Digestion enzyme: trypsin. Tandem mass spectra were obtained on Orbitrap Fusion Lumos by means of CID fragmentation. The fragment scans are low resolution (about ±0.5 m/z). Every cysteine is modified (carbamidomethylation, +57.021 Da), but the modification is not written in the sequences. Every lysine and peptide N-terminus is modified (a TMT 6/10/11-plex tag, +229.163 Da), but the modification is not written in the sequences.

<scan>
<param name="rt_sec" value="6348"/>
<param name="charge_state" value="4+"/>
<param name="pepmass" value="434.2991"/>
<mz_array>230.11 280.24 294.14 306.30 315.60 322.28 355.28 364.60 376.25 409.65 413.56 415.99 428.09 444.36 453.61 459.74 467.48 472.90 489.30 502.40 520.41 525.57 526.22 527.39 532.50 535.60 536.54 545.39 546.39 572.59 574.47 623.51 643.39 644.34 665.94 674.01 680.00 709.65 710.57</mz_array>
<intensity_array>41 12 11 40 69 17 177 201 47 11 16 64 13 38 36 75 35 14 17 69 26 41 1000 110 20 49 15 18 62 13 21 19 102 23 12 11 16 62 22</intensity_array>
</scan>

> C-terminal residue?
Lysine, symbol K.

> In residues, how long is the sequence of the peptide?
Number of residues: 7.

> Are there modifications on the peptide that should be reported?
None.

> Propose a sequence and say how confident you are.
KKFPGIK - very high

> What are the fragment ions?
376.25 → y1
574.47 → y6++
643.39 → y4
644.34 → y4 isotope

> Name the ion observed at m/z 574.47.
Ion: y6++. m/z: 574.47. Corresponds to the last 6 residues (KFPGIK), charge 2+.

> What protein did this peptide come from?
Destrin (Dstn, Q7M0E3), residues 126 to 132; it is shared, with other genes numbering 1.